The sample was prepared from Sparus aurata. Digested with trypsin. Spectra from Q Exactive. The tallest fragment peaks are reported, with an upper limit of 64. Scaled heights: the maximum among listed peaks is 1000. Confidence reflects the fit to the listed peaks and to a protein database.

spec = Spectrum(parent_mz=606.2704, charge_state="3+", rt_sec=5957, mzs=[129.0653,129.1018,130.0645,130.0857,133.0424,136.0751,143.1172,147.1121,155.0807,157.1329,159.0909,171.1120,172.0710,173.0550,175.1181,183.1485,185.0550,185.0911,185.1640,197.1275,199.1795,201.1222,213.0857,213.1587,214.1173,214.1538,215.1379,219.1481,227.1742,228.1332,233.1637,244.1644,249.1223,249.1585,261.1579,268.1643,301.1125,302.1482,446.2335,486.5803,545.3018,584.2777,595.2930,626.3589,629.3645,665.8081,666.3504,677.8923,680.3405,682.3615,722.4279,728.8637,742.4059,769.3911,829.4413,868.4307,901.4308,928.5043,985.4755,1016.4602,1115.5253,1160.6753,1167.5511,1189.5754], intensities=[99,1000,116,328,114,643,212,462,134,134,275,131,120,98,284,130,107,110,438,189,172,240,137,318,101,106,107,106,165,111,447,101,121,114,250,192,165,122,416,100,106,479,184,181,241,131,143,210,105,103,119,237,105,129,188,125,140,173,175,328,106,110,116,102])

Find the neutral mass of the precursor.
1815.789 Da, calculated as (m/z − 1.00728) × 3.

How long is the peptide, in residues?
15 residues long.

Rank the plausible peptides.
DGQWYPDWSHVPSSR
Assignment confidence: high
Alternative assignments: n/a

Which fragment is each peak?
{"y(1)": 175.1181, "y(4)": 446.2335, "y(5)": 545.3018, "y(6)": 682.3615, "y(7)": 769.3911, "y(10)": 1167.5511, "y(10)^2": 584.2777, "y(11)^2": 665.8081, "b(2)": 173.0550, "b(3)": 301.1125, "imm Y": 136.0751, "imm W": 159.0909}

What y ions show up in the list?
y1, y4, y5, y6, y7, y10 and y11.

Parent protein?
tRNA (cytosine(34)-C(5))-methyltransferase (NSUN2, A0A671UYM9), residues 359 to 373.